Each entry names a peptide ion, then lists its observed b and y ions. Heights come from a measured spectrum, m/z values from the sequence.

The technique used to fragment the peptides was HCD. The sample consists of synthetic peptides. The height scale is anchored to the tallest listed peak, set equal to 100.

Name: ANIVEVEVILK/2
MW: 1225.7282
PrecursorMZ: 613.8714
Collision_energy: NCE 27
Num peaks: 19
147.113 5 y1
186.087 94 b2
260.197 7 y2
299.171 56 b3
373.281 7 y3
398.240 12 b4
464.789 2 y8++
472.349 7 y4
521.331 4 y9++
527.282 4 b5
601.392 11 y5
626.351 1 b6
700.460 26 y6
755.393 1 b7
829.503 99 y7
854.462 2 b8
928.571 100 y8
967.546 1 b9
1041.655 23 y9

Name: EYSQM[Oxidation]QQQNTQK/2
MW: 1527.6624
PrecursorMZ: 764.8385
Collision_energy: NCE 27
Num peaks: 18
147.113 46 y1
275.171 31 y2
293.113 23 b2
376.219 65 y3
490.262 78 y4
511.240 19 y8++
575.269 32 y9++
618.321 64 y5
618.786 100 y10++
655.239 12 b5
700.317 11 y11++
746.379 75 y6
783.298 7 b6
874.438 73 y7
1021.473 89 y8
1149.532 10 y9
1153.458 7 b9
1236.564 29 y10

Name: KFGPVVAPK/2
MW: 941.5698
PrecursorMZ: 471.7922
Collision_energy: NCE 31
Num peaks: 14
147.113 15 y1
244.166 100 y2
276.171 14 b2
305.700 4 y6++
315.203 39 y3
333.192 4 b3
414.271 15 y4
529.313 8 b5
610.392 16 y6
628.382 16 b6
667.414 96 y7
699.419 36 b7
796.472 1 b8
814.482 84 y8

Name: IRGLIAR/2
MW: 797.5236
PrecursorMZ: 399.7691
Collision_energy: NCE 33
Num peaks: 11
175.119 92 y1
246.156 8 y2
270.192 10 b2
327.214 3 b3
343.227 16 y6++
359.240 10 y3
440.298 24 b4
472.324 8 y4
529.346 100 y5
553.382 33 b5
624.419 27 b6

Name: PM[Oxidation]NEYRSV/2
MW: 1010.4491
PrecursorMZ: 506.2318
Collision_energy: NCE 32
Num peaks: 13
118.086 4 y1
205.118 2 y2
245.095 32 b2
359.138 6 b3
361.219 8 y3
404.176 7 b6++
447.692 3 b7++
457.705 7 y7++
488.181 6 b4
524.283 36 y4
653.325 19 y5
767.368 100 y6
914.404 42 y7

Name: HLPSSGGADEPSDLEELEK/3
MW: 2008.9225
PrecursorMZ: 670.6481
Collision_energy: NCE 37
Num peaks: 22
147.113 25 y1
251.150 100 b2
276.155 21 y2
290.148 9 b6++
318.659 5 b7++
354.177 6 b8++
389.239 24 y3
435.235 7 b4
518.282 36 y4
522.267 5 b5
530.264 38 y9++
579.289 12 b6
636.310 68 b7
647.325 30 y5
652.299 4 y11++
707.347 32 b8
760.409 33 y6
822.374 49 b9
875.436 31 y7
951.417 33 b10
962.468 66 y8
1059.520 78 y9

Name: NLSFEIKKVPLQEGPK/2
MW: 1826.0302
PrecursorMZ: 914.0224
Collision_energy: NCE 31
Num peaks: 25
147.113 5 y1
228.134 38 b2
244.166 21 y2
301.187 33 y3
315.166 15 b3
430.230 18 y4
462.235 5 b4
558.288 10 y5
562.345 5 y10++
591.277 31 b5
618.887 5 y11++
683.409 8 y12++
704.361 13 b6
756.943 18 y13++
768.425 100 y7
800.459 28 y14++
857.001 8 y15++
867.493 49 y8
960.551 18 b8
995.588 51 y9
1059.620 28 b9
1123.683 46 y10
1236.767 26 y11
1365.810 15 y12
1599.911 5 y14

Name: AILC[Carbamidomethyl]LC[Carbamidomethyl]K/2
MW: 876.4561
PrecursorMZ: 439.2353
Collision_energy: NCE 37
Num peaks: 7
147.113 12 y1
185.128 29 b2
307.143 100 y2
420.228 37 y3
580.258 49 y4
693.342 41 y5
806.426 1 y6

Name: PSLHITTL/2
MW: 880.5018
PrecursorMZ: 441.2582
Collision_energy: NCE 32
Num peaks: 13
132.102 40 y1
185.092 13 b2
218.121 7 b4++
233.150 38 y2
274.663 12 b5++
298.176 14 b3
325.187 20 b6++
375.711 5 b7++
435.235 100 b4
548.319 24 b5
584.340 3 y5
649.367 9 b6
784.456 5 y7

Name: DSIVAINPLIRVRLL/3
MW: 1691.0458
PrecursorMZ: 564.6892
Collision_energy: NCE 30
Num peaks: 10
203.066 5 b2
316.150 9 b3
415.219 3 b4
486.256 1 b5
490.342 3 y8++
547.364 8 y9++
603.906 25 y10++
639.424 88 y11++
688.959 100 y12++
745.501 9 y13++